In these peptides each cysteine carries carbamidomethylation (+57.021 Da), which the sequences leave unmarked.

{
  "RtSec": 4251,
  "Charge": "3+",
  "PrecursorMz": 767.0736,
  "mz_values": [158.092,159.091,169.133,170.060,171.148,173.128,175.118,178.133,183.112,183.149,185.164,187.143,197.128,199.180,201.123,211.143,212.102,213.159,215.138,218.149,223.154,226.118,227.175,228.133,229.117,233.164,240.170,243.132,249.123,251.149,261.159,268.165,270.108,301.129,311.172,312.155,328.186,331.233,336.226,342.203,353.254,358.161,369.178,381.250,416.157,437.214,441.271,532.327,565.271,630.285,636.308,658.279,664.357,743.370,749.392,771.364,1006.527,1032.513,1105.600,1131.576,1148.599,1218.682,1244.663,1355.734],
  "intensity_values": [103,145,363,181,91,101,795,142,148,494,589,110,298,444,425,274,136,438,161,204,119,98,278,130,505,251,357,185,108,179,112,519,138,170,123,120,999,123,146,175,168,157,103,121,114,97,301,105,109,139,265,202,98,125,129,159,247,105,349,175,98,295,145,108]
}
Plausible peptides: none found
Measured neutral mass: 2298.199 Da

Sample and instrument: Proteins were digested with trypsin. How were the ions fragmented? By HCD.